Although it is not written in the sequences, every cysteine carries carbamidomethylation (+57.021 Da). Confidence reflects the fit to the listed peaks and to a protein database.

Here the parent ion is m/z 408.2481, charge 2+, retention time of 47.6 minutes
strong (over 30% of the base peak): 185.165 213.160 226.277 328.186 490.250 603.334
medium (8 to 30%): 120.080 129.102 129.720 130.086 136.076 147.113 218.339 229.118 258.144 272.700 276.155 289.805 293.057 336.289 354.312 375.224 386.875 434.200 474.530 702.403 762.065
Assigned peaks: y1-H2O 129.102 | y1-NH3 130.086 | y1 147.113 | a2 185.165 | b2 213.160 | internal-ID 229.118 | y2-H2O 258.144 | y2 276.155 | internal-VID 328.186 | y3 375.224 | y4 490.250 | y5 603.334 | y6 702.403
Ranking: {"IVIDVEK": "99%"}
Modifications: none
Elemental formula: C37H66N8O12
Precursor mass error: +2.0 ppm
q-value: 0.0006
Organism: Chlamydomonas reinhardtii
Neutral mass: 814.482 Da
Residues whose order the peaks leave open: none

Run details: Organisms in this study: Synechocystis sp. PCC 6803 and Chlamydomonas reinhardtii. Digitonin lysis, anti-VIPP1 (Protein A Dynabeads) or anti-FLAG M2 immunoprecipitation, SDS-PAGE, in-gel reduction, alkylation and trypsin digestion; nano-LC C18 with Orbitrap Exploris 480 FAIMS DDA or Orbitrap Astral DIA. Conditions of this sample: extract: co-immunoprecipitation eluate, in-gel trypsin digest. Enzymatic digestion was performed using trypsin. Ion dissociation was performed by HCD.